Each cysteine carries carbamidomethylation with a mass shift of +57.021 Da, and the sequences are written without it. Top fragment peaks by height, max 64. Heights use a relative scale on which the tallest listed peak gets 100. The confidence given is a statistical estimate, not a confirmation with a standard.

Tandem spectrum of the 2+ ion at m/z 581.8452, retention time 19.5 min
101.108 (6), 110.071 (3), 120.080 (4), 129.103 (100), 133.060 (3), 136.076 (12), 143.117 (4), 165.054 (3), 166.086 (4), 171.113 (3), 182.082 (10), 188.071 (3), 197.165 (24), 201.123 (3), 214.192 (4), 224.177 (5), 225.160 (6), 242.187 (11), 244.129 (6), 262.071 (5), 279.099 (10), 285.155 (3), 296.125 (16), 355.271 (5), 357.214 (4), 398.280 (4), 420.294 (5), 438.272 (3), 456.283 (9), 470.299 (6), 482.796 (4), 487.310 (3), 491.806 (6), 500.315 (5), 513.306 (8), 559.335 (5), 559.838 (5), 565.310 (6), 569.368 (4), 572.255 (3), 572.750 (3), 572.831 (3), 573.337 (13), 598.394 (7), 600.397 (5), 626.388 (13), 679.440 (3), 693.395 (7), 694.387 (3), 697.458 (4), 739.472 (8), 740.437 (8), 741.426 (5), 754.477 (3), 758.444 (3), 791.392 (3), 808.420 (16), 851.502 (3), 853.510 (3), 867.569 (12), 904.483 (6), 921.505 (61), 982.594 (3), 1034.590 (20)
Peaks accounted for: 182.082 is y1 +Y, 296.125 is y2 +N, 693.395 is y6, 808.420 is y7 +D, 921.505 is y8 +L, 1034.590 is y9 +I, 242.187 is b2 +KI, 355.271 is b3 +L, 470.299 is b4 +D, 598.394 is b5 +K, 697.458 is b6 +V, 754.477 is b7 +G, 867.569 is b8 +I, 279.099 is y2-NH3, 791.392 is y7-NH3, 904.483 is y8-NH3, 224.177 is b2-H2O, 225.160 is b2-NH3, 482.796 is b9-NH3++, 101.108 is a1, 214.192 is a2, 573.337 is p-NH3++, 143.117 is GI-CO internal, 171.113 is GI internal, 244.129 is DK internal, 285.155 is GIN internal, 357.214 is LDK internal, 398.280 is KVGI internal, 456.283 is LDKV internal, 136.076 is imm(Y)
Call: KILDKVGINY
Match probability: 0.99
Mods: none | Intensity explained: 51% | Bond coverage: 9 of 9 | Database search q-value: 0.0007 | Precursor neutral mass: 1161.676 Da | Residues whose order the peaks leave open: none

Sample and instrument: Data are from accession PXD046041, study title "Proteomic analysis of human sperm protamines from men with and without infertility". Sample source (organism): Homo sapiens. Sample conditions: material: sperm; extract: acid-extracted protamines, gel bands of protamine 1 and 2. The protease used was chymotrypsin. Measured on Orbitrap Fusion Lumos.